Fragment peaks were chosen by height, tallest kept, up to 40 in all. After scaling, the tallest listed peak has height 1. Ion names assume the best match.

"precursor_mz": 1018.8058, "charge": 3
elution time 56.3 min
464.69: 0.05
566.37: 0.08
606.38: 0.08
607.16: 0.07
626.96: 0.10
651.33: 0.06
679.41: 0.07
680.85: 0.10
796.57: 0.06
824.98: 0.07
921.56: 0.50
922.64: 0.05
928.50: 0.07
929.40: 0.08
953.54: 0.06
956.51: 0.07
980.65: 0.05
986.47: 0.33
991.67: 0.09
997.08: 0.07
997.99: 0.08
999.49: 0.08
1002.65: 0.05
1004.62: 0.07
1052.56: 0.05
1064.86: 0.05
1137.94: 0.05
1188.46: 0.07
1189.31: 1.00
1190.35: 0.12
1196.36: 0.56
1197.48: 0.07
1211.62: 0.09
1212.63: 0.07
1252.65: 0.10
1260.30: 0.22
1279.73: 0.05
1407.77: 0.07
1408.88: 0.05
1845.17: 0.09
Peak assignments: 464.69 is y10++; 1211.62 is y13; 606.38 is y13++; 796.57 is y17++; 824.98 is y18++; 1188.46 is y25++; 1252.65 is y27++; 679.41 is b8; 999.49 is b22++; 953.54 is y20-H2O++; 929.40 is b11-NH3; 651.33 is a8; 1212.63 is y13 isotope
Sequences that fit:
* GLPGP(ox)P(ox)GAP(ox)GPQGFQGPPGEPGEPGGSGPM(ox)GPR, 0.10
* GLP(ox)GP(ox)PGAP(ox)GPQGFQGPPGEPGEPGGSGPM(ox)GPR, 0.10
* something else, 0.80
Same sequence; the site is what is uncertain.
Measured neutral mass: 3053.396 Da

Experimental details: Source species: Mus musculus. Cleavage enzyme: trypsin. Data were collected on LTQ Orbitrap Elite. Fragment m/z values are accurate only to about 0.5.